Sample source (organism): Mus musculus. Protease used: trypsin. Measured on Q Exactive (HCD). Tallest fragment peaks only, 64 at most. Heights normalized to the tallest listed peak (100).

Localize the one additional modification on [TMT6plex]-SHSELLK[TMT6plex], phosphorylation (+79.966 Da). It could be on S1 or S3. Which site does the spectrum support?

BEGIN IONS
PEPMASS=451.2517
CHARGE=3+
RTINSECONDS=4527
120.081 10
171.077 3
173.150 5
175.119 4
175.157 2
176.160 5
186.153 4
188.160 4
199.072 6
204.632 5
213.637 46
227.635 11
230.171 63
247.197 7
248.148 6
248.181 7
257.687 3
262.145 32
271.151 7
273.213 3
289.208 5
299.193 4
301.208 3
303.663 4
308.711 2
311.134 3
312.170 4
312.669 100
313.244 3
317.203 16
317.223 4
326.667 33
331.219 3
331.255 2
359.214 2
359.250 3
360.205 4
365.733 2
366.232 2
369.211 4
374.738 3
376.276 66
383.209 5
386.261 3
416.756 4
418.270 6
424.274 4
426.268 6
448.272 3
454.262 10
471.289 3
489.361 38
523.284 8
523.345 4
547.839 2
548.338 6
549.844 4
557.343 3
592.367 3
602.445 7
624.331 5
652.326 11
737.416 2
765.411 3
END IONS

What is seen for b2 2+ at 227.635, b1 at 317.203 and b2 at 454.262 fits S3 and does not fit S1. So it is S3: [TMT6plex]-SHS[Phospho]ELLK[TMT6plex].

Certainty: 99%
What each peak is: 227.635 [b2 2+]; 230.171 [cleaved tag]; 262.145 [b3-H3PO4 2+]; 289.208 [a1]; 311.134 [b3 2+]; 317.203 [b1]; 326.667 [b4-H3PO4 2+]; 359.250 [y1-NH3]; 376.276 [y1]; 383.209 [b5-H3PO4 2+]; 426.268 [a2]; 454.262 [b2]; 489.361 [y2]; 523.284 [b3-H3PO4]; 602.445 [y3]; 652.326 [b4-H3PO4]; 765.411 [b5-H3PO4]